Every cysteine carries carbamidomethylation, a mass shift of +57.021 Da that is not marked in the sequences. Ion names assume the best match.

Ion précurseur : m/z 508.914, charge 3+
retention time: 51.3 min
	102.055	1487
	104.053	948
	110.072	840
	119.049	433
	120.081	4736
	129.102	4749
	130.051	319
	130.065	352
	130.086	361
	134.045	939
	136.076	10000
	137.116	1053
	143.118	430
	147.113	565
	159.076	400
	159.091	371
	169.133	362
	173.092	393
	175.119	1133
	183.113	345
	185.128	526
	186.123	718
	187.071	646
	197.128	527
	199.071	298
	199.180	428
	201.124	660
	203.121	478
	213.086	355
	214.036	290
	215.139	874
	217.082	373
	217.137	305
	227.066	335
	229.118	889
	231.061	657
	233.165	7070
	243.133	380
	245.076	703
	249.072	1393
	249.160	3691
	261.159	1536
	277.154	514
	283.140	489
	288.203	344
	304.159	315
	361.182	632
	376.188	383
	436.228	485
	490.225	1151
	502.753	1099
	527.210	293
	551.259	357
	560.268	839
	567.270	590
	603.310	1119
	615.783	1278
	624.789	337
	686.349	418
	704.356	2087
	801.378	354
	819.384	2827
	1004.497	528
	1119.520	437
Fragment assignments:
ion	m/z
imm E	102.055
y_1	134.045
imm Y	136.076
internal-GK	186.123
y_2-H2O	187.071
internal-TL-H2O	197.128
internal-DT-H2O	199.071
internal-TL	215.139
internal-DT	217.082
internal-EN(deam)-H2O	227.066
internal-LE	243.133
internal-EN(deam)	245.076
a_2	249.160
b_2	277.154
y_3	361.182
y_4	490.225
y_9++	502.753
y_10-H2O++	551.259
y_10++	560.268
y_5	603.310
y_11-H2O++	615.783
y_11++	624.789
y_6-H2O	686.349
y_6	704.356
y_7-H2O	801.378
y_7	819.384
y_9	1004.497
y_10	1119.520
Match: YLEN(deam)GKDTLERAD
Confidence in the match: 99%
Intensity explained: 50%
Cleavages seen: 9 of 12
Order not fixed by the main ion series: Y1-L2, G5-K6, R11-A12

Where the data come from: Biological source: Homo sapiens. Experimental condition: material: breast tumour tissue (FFPE) spiked with super-SILAC mix. Fragmentation mode: HCD.